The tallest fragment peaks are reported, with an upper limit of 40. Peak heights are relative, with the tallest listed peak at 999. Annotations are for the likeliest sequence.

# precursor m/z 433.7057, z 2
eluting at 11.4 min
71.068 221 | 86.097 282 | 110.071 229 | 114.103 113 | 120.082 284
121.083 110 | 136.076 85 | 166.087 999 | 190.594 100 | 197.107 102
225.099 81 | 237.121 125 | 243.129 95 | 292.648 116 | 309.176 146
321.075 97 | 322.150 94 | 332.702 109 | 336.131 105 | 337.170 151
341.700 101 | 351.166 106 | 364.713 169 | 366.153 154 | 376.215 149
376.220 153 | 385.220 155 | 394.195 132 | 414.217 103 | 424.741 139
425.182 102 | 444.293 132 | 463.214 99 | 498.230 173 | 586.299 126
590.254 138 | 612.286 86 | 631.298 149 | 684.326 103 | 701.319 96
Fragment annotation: 86.097: L/I immonium, 110.071: H immonium, 120.082: F immonium, 136.076: Y immonium, 166.087: y1, 225.099: internal HS, 237.121: y2, 351.166: b6++, 414.217: b3, 590.254: y5, 612.286: b5-H2O, 701.319: b6
Putative IDs:
  LYHSEAF | 90%
PTMs: none
Molecular formula: C41H55N9O12
Monoisotopic mass: 865.3970 Da
Precursor mass error: -0.2 ppm
Cleavages seen: 4 of 6
Precursor neutral mass: 865.397 Da
Peptide ends: one end was not made by the enzyme

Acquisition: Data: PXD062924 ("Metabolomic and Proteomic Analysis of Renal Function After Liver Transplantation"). Taxonomy: Homo sapiens. The sample: run type: pooled QC; method: iterative MS/MS, 8 µl injection, HSA/immunoglobulin depleted. The proteins had been digested by trypsin. Fragmentation was carried out by CID.